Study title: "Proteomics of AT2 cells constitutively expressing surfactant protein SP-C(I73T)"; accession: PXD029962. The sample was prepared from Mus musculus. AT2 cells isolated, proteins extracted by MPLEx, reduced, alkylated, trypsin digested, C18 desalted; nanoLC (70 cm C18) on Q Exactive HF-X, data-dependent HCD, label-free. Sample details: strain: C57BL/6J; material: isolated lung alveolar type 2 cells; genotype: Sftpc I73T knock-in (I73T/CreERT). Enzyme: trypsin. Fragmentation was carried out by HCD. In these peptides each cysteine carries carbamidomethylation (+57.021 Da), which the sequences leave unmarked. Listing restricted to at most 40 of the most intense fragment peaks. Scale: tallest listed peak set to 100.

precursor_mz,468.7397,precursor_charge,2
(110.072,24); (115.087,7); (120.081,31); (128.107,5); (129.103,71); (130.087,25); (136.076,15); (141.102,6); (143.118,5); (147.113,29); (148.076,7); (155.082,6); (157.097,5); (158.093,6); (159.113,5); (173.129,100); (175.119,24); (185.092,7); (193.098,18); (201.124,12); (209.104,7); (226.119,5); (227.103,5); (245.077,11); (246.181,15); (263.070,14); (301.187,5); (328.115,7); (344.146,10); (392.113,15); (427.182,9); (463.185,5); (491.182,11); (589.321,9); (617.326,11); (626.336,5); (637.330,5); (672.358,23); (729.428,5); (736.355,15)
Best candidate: SLM[+15.9949]DEVVK
Match confidence: 99%
Mods: oxidation on M3
Chemical formula: C39H69N9O15S
Monoisotopic mass: 935.4634 Da
Precursor mass error: +1.6 ppm
Cleavages seen: 5 of 7
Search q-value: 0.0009
Protein: Phosphoglycerate kinase 1 (Pgk1, P09411)
Peak labels: 147.113 [y1] | 246.181 [y2] | 589.321 [y5] | 736.355 [y6] | 201.124 [b2] | 463.185 [b4] | 129.103 [y1-H2O] | 130.087 [y1-NH3] | 672.358 [y6-CH4SO] | 173.129 [a2] | 344.146 [int(DEV)] | 392.113 [int(M[+15.9949]DE)] | 491.182 [int(M[+15.9949]DEV)]